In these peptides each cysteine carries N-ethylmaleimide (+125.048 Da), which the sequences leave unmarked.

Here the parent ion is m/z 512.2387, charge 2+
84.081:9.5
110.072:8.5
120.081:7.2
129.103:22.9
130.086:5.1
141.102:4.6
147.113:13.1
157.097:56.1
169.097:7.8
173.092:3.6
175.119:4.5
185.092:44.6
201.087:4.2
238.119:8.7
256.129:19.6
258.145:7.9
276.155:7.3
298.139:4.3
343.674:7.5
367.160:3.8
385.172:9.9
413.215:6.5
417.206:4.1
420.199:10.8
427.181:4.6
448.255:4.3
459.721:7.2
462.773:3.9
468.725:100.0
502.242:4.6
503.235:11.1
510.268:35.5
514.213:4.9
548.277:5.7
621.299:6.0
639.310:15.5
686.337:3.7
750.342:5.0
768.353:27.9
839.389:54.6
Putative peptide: SPAEEPHEK
ID confidence: 0.99
PTMs: none; Formula: C43H66N12O17; Calculated mass: 1022.4669 Da; Mass error: -3.9 ppm; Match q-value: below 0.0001; Source protein: Titin (clone 1.14, B7Z0I8); Protein positions: 1684-1692; Order not fixed by the main ion series: none
Identified fragments:
84.081:9.5 [imm(K-NH3)]
110.072:8.5 [imm(H)]
120.081:7.2 [unassigned]
129.103:22.9 [y1-H2O]
130.086:5.1 [y1-NH3]
141.102:4.6 [internal PA-CO]
147.113:13.1 [y1]
157.097:56.1 [a2]
169.097:7.8 [internal PA]
173.092:3.6 [internal AE-CO]
175.119:4.5 [unassigned]
185.092:44.6 [b2]
201.087:4.2 [internal AE]
238.119:8.7 [b3-H2O]
256.129:19.6 [b3]
258.145:7.9 [y2-H2O]
276.155:7.3 [y2]
298.139:4.3 [internal PAE]
343.674:7.5 [unassigned]
367.160:3.8 [b4-H2O]
385.172:9.9 [b4]
413.215:6.5 [y3]
417.206:4.1 [unassigned]
420.199:10.8 [y7 2+]
427.181:4.6 [internal PAEE]
448.255:4.3 [unassigned]
459.721:7.2 [y8-H2O 2+]
462.773:3.9 [unassigned]
468.725:100.0 [y8 2+]
502.242:4.6 [unassigned]
503.235:11.1 [parent-H2O 2+]
510.268:35.5 [y4]
514.213:4.9 [b5]
548.277:5.7 [unassigned]
621.299:6.0 [y5-H2O]
639.310:15.5 [y5]
686.337:3.7 [unassigned]
750.342:5.0 [y6-H2O]
768.353:27.9 [y6]
839.389:54.6 [y7]

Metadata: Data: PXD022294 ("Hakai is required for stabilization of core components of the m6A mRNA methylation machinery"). Sample organism: Drosophila melanogaster. The study asks how the E3 ubiquitin ligase Hakai contributes to the m6A mRNA methyltransferase complex in Drosophila S2R+ cells. Proteome analyses compared Hakai-depleted cells with lacZ dsRNA control cells using SILAC forward and reverse label swaps, and label-free proteomes were acquired for control knockdowns. Sample conditions: strain: S2R+; material: cells; genotype: control knockdown (lacZ dsRNA). Digestion of the proteins employed trypsin. Fragmentation: HCD; instrument: Q Exactive Plus.